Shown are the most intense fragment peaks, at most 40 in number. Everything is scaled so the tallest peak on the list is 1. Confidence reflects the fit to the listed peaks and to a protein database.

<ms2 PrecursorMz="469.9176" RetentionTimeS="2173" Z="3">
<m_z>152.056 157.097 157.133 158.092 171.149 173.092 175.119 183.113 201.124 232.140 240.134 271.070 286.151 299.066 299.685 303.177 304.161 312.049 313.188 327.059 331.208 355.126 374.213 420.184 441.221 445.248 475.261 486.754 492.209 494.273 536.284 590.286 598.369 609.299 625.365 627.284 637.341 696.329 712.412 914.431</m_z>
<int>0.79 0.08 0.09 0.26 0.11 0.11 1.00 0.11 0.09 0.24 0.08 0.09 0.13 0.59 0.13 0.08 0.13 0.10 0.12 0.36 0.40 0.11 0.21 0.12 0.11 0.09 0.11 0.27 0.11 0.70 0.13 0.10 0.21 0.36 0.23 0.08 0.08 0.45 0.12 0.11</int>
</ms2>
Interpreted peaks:
175.12 y1
232.14 y2
331.21 y3
494.27 y4
609.30 y5
696.33 y6
598.37 b5
299.69 b5²⁺
712.41 b6
158.09 y1-NH3
157.10 internal VG
First choice: RKIEANSDYVGR (confidence 0.99)
Mods: none
Calculated mass: 1406.7266 Da
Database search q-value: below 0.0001
Protein match: DUF1178 family protein (SPO3052, Q5LP00)

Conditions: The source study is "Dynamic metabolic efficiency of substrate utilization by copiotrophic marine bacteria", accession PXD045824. The study's record names Alteromonas macleodii and Ruegeria pomeroyi DSS-3. The sample: strain: DSS-3; material: cells; medium: glucose + acetate. Enzymatic digestion was performed using trypsin. The instrument was Orbitrap Fusion.